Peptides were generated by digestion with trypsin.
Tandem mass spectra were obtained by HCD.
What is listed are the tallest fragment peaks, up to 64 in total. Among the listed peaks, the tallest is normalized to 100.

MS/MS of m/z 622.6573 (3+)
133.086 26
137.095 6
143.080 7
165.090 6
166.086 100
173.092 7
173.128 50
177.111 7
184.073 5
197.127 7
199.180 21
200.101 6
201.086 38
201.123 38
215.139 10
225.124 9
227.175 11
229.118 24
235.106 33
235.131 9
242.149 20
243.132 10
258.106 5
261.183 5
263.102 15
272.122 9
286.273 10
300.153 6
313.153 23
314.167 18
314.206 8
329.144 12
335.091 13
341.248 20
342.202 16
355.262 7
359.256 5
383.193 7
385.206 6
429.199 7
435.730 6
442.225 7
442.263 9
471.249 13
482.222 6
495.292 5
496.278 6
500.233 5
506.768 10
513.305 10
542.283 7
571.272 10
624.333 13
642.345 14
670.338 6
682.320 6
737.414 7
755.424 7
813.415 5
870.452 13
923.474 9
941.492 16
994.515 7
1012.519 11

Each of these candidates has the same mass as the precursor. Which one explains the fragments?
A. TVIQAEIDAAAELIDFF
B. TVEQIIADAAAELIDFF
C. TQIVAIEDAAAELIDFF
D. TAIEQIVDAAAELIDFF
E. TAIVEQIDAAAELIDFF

A, which is TVIQAEIDAAAELIDFF. Ion types: b and y; matched: 11 for A, 7 for B, 8 for C, 7 for D and 8 for E.

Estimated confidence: 0.99
Peak labels: 166.086 = y1, 313.153 = y2, 201.123 = b2, 314.206 = b3, 442.263 = b4, 513.305 = b5, 642.345 = b6, 755.424 = b7, 870.452 = b8, 941.492 = b9, 1012.519 = b10, 495.292 = b5-H2O, 496.278 = b5-NH3, 624.333 = b6-H2O, 737.414 = b7-H2O, 923.474 = b9-H2O, 994.515 = b10-H2O, 173.128 = a2, 143.080 = AA internal, 173.092 = AE-CO internal, 199.180 = LI-CO internal, 200.101 = QA internal, 201.086 = AE internal, 215.139 = EI-CO internal, 225.124 = EI-H2O internal, 227.175 = LI internal, 229.118 = ID internal, 235.106 = DF-CO internal, 242.149 = IQ internal, 243.132 = EI internal, 258.106 = DAA internal, 263.102 = DF internal, 272.122 = AAE internal, 300.153 = IDA internal, 314.167 = AEI internal, 329.144 = QAE internal, 342.202 = LID internal, 385.206 = AAEL internal, 429.199 = AEID internal, 442.225 = IQAE internal